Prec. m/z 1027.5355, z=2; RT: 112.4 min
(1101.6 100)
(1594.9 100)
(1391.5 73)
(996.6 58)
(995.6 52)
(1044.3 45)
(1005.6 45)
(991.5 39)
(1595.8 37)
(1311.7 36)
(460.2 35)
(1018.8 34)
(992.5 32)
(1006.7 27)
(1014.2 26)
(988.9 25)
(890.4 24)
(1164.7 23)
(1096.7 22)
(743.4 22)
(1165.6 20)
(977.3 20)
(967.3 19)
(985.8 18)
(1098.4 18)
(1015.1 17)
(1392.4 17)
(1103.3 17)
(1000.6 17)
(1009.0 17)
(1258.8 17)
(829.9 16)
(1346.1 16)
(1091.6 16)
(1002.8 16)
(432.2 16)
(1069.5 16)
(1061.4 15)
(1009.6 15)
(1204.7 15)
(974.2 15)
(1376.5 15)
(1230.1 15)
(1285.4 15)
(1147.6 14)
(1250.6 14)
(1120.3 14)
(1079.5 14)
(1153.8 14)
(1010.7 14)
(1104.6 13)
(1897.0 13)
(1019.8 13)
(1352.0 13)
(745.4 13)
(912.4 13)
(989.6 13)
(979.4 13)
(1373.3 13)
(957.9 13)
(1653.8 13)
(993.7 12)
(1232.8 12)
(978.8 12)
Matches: {"[TMT6plex]-TEPSVFTASSSNSELIR": "70%", "other": "30%"}
Precursor neutral mass: 2053.056 Da
Annotated peaks: 992.5 -> y9, 1164.7 -> y11, 1311.7 -> y12, 1594.9 -> y15, 460.2 -> b2, 743.4 -> b5, 890.4 -> b6, 991.5 -> b7, 1653.8 -> b14, 1147.6 -> y11-NH3, 432.2 -> a2, 1018.8 -> precursor-H2O++, 993.7 -> y9 M+1, 1165.6 -> y11 M+1, 1595.8 -> y15 M+1

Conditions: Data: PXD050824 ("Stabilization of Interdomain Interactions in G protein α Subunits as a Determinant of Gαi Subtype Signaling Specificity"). The biological source of the sample is Homo sapiens. The digesting enzyme was trypsin. Mass spectrometer Orbitrap Fusion, fragmentation CID. The fragment scans are low resolution (about ±0.5 m/z).